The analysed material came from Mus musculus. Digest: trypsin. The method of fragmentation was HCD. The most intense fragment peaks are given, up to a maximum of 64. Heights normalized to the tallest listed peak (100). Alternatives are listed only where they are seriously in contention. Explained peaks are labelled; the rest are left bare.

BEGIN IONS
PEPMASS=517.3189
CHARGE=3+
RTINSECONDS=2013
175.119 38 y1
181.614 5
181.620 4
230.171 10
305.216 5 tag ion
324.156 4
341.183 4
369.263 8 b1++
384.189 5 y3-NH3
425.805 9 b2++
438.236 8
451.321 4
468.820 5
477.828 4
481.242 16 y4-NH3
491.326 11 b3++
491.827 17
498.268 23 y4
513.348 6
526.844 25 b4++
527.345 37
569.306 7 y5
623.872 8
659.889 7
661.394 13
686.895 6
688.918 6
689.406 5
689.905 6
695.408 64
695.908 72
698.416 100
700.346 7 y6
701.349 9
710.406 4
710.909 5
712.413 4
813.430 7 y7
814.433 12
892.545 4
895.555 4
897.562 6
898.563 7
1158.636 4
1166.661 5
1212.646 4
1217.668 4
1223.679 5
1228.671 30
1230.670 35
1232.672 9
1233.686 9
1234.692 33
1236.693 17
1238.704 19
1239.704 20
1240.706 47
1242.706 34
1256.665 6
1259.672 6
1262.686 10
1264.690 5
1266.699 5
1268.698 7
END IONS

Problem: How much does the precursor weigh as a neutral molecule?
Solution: By the relation M = (m/z − 1.00728) × 3, M is 1548.935 Da.

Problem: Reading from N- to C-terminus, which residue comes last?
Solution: R, that is, arginine.

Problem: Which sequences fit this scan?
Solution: (tmtpro)-K(tmtpro)IMAPPER
Match confidence: almost certain

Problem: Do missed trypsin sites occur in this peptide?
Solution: 1 found, after K1.

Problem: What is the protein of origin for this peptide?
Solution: Capping protein inhibiting regulator of actin like (Cracdl, E9Q3M9), residues 518 to 525.

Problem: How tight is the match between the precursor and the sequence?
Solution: Theory gives m/z 517.3175; the error is then +2.7 ppm.

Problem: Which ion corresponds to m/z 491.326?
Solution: m/z: 491.326 | Ion: b3++ | Description: the first 3 residues (KIM), charge 2+